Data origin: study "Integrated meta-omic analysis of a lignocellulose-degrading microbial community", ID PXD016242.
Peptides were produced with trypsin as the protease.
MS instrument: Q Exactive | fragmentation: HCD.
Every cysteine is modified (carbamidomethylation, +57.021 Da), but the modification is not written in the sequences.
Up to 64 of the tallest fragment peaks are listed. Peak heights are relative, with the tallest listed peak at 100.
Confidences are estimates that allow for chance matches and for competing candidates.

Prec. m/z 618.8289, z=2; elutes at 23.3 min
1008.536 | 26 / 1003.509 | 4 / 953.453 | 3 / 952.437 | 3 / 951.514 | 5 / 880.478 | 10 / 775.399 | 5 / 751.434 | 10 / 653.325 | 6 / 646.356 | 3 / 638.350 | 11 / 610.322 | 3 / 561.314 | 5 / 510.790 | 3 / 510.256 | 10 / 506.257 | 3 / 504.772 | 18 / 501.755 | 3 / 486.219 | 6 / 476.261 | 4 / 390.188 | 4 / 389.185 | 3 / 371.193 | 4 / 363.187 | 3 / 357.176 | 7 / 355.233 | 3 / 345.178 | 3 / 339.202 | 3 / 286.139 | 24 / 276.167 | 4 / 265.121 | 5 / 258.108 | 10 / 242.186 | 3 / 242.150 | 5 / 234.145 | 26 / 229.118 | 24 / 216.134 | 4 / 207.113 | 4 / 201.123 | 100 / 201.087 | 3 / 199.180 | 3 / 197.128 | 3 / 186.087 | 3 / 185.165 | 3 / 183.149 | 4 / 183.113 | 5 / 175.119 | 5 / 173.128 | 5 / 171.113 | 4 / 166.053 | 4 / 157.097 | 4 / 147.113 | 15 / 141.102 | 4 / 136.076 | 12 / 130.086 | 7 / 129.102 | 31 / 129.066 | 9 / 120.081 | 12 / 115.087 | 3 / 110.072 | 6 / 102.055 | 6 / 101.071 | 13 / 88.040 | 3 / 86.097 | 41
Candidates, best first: {"DLGAEIKFESK": 0.99}
Molecular formula: C55H89N13O19
Cleavages seen: 10 of 10
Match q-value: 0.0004
Protein: UDP-N-acetylglucosamine 1-carboxyvinyltransferase (murA, A3DHV1)
Residues: 59-69
Annotation: immonium L/I (86.097), a1 (88.040), int GA-CO (101.071), immonium E (102.055), immonium F (120.081), int GA (129.066), y1-H2O (129.102), y1-NH3 (130.086), y1 (147.113), int LG (171.113), int AE (201.087), a2 (201.123), y2-H2O (216.134), b2 (229.118), y2 (234.145), int LGA (242.150), int IK (242.186), int GAE (258.108), b3 (286.139), y3-H2O (345.178), b4 (357.176), y3 (363.187), int LGAE (371.193), y8++ (476.261), b5 (486.219), y9++ (504.772), y4 (510.256), y10++ (561.314), y5 (638.350), y6 (751.434), y7 (880.478), y8 (951.514), b9 (1003.509), y9 (1008.536)